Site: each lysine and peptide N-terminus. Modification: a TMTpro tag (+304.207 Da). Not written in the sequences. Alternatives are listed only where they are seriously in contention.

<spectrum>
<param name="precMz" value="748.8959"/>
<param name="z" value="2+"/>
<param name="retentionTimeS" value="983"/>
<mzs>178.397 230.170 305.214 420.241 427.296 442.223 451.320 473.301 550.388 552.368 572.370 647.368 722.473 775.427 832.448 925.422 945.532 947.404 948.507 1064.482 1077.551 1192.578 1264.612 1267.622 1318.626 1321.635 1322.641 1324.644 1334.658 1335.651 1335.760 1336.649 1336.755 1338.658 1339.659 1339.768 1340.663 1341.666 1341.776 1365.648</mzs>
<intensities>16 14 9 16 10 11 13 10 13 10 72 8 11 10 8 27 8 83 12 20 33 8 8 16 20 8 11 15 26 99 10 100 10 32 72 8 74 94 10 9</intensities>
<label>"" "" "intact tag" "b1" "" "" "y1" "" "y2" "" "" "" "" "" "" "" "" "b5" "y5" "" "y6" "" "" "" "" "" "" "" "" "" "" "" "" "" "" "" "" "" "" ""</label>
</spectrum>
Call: DENFDVK + a sodium ion in place of a proton (+21.982 Da) (site open)
Certainty: 90%
Taxon: Saccharomyces cerevisiae

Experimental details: The sample was taken from Saccharomyces cerevisiae. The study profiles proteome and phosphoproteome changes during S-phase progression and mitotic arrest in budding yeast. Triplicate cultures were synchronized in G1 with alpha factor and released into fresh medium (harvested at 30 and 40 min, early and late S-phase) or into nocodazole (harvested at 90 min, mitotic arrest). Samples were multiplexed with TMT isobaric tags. Cells harvested by centrifugation, rinsed with 20% TCA, digested, TMT-labelled and multiplexed; proteome and phosphopeptide-enriched fractions analysed on Orbitrap Fusion Lumos and Orbitrap Eclipse. Sample details: strain: W303; material: cells; genotype: wild type; medium: YEPD (yeast extract, peptone, glucose); method: TMT isobaric labelling. The digest was prepared with trypsin. The experiment used HCD for fragmentation.